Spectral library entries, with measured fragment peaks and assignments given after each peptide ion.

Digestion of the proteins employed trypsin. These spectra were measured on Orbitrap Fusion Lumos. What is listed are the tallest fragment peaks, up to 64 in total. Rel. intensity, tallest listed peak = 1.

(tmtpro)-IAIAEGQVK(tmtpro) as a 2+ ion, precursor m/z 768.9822
226.811 0.246
226.827 0.748
230.170 0.360
305.214 0.418 = tag ion
322.241 0.048
342.168 0.069
376.252 0.125
388.288 0.126
389.723 0.371
390.303 0.314 = a1
418.298 0.814 = b1
424.288 0.057
438.251 0.200
451.319 0.892 = y1
477.012 0.075
489.335 0.693 = b2
534.281 0.072
550.387 0.334 = y2
574.423 0.099 = a3
602.418 0.586 = b3
610.341 0.075
627.312 0.065
636.334 0.262
638.334 0.495
673.456 0.377 = b4
678.448 0.124 = y3
679.405 0.121
695.369 0.115
706.387 0.076
735.467 0.488 = y4
741.381 0.090
745.321 0.063
759.983 0.130 = precursor-H2O++
802.497 0.282 = b5
842.480 0.175
859.521 0.116 = b6
864.510 0.214 = y5
876.554 0.080
896.462 0.128
935.547 0.460 = y6
959.586 0.064 = a7
987.575 0.344 = b7
1010.553 0.063
1038.543 0.050
1048.622 0.217 = y7
1086.649 0.290 = b8
1119.665 0.407 = y8
1155.761 0.058
1232.752 0.111
1307.809 0.126
1363.830 0.079
1374.850 0.065
1375.845 0.108
1379.841 0.402
1380.844 0.556
1381.660 0.065
1381.848 1.000
Match confidence: almost certain

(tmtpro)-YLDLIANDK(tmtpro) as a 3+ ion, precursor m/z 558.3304
157.134 0.011
169.061 0.011
186.088 0.014 = internal-AN
226.822 0.073
230.077 0.011 = internal-ND
230.170 0.038
301.114 0.014 = internal-AND
302.668 0.010
305.214 0.065 = tag ion
323.672 0.024
348.697 0.012
388.288 0.067
440.281 0.019 = a1
451.319 0.217 = y1
468.277 0.126 = b1
566.346 0.165 = y2
576.332 0.014
581.362 0.069 = b2
598.387 0.012
645.352 0.011
663.363 0.082 = y3-NH3
680.388 0.183 = y3
691.357 0.022
695.385 0.048
696.388 1.000 = b3
734.398 0.088 = y4-NH3
751.425 0.157 = y4
762.393 0.012
781.477 0.065 = a4
808.469 0.029
809.471 0.604 = b4
847.484 0.011 = y5-NH3
894.564 0.010 = a5
922.556 0.045 = b5
993.591 0.011 = b6
Match confidence: almost certain